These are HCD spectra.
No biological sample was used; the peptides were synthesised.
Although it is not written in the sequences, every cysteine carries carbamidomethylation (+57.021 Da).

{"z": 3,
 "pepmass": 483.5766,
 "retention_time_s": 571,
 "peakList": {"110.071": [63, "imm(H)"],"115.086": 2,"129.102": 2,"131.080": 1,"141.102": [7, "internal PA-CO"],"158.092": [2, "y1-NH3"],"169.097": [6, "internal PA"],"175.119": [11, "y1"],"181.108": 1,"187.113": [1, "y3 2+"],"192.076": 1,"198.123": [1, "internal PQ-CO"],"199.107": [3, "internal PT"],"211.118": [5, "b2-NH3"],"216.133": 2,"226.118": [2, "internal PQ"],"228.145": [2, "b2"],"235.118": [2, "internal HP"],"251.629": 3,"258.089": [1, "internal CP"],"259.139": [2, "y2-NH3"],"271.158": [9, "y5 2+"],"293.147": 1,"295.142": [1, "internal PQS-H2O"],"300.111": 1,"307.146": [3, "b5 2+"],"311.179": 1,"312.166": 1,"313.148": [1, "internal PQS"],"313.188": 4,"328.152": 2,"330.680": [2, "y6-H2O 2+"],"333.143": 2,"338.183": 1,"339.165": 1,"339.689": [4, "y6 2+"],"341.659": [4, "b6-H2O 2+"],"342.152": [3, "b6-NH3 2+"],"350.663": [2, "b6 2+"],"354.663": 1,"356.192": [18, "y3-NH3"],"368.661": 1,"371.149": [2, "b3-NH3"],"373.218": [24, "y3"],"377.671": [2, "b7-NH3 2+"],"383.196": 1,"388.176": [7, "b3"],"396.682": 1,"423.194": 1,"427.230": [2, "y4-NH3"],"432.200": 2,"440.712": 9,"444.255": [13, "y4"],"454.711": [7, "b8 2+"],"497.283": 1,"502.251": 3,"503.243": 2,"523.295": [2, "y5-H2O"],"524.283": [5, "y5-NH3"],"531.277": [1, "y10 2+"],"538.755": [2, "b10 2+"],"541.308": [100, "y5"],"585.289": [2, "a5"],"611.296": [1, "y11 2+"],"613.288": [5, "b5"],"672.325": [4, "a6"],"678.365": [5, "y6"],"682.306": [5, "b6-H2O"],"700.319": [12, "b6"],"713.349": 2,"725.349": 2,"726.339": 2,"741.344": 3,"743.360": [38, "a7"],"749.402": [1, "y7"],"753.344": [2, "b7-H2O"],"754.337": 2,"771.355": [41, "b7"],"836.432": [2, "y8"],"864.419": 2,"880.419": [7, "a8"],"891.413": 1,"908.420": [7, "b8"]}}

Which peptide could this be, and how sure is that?
ARCPQSAHPAPTR
Est. probability: 0.99
Other contenders: none in contention

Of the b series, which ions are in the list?
b2, b3, b5, b6, b7, b8 and b10.